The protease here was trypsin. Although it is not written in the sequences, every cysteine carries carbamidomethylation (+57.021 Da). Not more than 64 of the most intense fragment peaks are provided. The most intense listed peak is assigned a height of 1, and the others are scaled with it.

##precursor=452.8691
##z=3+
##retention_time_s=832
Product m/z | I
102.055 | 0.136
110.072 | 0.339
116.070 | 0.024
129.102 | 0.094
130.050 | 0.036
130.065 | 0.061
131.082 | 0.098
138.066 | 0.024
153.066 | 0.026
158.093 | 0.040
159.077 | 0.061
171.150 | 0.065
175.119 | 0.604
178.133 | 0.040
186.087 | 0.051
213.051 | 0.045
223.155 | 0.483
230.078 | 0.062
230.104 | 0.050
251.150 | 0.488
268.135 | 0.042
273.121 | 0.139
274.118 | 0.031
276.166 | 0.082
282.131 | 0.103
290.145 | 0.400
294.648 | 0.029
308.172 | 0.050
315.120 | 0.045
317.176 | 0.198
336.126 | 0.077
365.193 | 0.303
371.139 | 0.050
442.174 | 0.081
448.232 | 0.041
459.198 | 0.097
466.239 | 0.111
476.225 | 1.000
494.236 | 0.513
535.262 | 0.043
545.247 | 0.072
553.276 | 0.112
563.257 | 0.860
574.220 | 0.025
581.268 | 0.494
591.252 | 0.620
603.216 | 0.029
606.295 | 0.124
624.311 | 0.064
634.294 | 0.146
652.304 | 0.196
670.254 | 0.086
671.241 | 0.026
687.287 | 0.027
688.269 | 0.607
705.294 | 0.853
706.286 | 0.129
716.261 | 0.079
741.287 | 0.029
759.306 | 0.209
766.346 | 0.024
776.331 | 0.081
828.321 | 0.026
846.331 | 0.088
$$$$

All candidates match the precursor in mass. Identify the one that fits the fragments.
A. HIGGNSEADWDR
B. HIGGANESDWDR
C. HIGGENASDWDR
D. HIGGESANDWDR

Best fit: D
Count the b and y ions that match: 8 for A, 8 for B, 9 for C and 13 for D.

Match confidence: confident
Fragment matches: {"y1 +R": 175.12, "y2 +D": 290.15, "y3 +W": 476.23, "y4 +D": 591.25, "y5 +N": 705.29, "y6 +A": 776.33, "b2 +HI": 251.15, "b3 +G": 308.17, "b4 +G": 365.19, "b5 +E": 494.24, "b6 +S": 581.27, "b7 +A": 652.30, "b8 +N": 766.35, "y1-NH3": 158.09, "y2-NH3": 273.12, "y3-NH3": 459.20, "y3-NH3^2": 230.10, "y4-NH3": 574.22, "y5-H2O": 687.29, "y5-NH3": 688.27, "y6-NH3": 759.31, "y7-NH3": 846.33, "b6-H2O": 563.26, "b6-H2O^2": 282.13, "b7-H2O": 634.29, "a2": 223.16, "a5": 466.24, "a6": 553.28, "a7": 624.31, "internal-SA-CO": 131.08, "internal-SA": 159.08, "internal-AN": 186.09, "internal-ND": 230.08, "imm. E": 102.06, "imm. H": 110.07}